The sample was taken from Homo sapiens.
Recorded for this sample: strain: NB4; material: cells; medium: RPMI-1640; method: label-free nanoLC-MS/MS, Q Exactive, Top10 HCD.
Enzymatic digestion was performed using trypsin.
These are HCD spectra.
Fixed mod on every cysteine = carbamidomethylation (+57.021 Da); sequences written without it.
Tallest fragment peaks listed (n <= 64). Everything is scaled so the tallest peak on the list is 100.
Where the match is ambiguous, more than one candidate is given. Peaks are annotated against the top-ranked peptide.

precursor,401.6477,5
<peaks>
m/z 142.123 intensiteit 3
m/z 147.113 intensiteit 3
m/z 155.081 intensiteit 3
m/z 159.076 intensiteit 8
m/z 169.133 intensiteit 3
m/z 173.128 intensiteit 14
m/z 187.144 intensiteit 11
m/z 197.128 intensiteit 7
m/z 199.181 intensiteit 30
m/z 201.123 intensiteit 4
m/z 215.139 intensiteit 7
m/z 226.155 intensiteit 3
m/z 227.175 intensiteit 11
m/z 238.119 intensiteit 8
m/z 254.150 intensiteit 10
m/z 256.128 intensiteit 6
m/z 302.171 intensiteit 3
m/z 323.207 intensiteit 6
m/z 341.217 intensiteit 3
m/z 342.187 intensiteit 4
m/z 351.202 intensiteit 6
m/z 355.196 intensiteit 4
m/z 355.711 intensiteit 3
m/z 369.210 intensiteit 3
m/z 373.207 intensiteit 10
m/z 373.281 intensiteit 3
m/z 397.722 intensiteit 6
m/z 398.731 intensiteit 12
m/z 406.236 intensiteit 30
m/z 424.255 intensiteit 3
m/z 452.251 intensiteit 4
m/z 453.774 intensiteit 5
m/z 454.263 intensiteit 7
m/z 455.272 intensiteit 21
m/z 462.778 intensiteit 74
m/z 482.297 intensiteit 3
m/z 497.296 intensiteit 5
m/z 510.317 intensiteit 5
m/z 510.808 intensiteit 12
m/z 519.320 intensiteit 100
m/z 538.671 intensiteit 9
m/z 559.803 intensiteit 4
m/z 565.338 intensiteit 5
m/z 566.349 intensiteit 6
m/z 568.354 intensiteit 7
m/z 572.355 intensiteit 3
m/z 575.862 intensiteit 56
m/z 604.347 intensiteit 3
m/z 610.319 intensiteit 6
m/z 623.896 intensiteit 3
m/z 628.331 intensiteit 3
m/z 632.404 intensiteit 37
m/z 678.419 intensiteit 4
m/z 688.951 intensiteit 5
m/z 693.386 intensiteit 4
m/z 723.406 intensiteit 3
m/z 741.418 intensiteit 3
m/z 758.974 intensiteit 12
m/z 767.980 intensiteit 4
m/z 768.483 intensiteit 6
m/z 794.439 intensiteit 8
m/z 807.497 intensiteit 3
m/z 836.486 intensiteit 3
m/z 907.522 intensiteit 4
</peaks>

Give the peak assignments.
{"y1 +K": 147.113, "y4 +HRG": 497.296, "y6++ +GR": 355.711, "y7++ +T": 406.236, "y8++ +L": 462.778, "y9++ +I": 519.320, "y10++ +I": 575.862, "y11++ +L": 632.404, "y12++ +I": 688.951, "y14++ +GT": 767.980, "b2 +AS": 159.076, "b4 +IT": 373.207, "b7 +PGT": 628.331, "b8 +I": 741.418, "y6-NH3": 693.386, "y7-NH3": 794.439, "y7-NH3++": 397.722, "y8-NH3": 907.522, "y8-H2O++": 453.774, "y8-NH3++": 454.263, "y9-H2O++": 510.317, "y9-NH3++": 510.808, "y11-NH3++": 623.896, "y14-H2O++": 758.974, "y15-H2O++": 807.497, "b3-H2O": 254.150, "b4-H2O": 355.196, "b5-H2O": 452.251, "b7-H2O": 610.319, "b8-H2O": 723.406, "b9-H2O": 836.486, "int PG": 155.081, "int SI-CO": 173.128, "int IT-CO": 187.144, "int IT-H2O": 197.128, "int IL-CO": 199.181, "int SI": 201.123, "int IT": 215.139, "int IL": 227.175, "int TPG-H2O": 238.119, "int TPG": 256.128, "int SIT": 302.171, "int ITPG": 369.210, "int PGTIL": 482.297, "y14++ 13C": 768.483}

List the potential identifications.
#1 ASITPGTILIILTGRHRGK - 99%

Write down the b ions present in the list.
b2, b4, b7 and b8.

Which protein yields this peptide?
Large ribosomal subunit protein eL6 (RPL6, Q02878), residues 142 to 160.

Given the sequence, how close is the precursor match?
m/z (calc) = 401.6474; error = +0.9 ppm.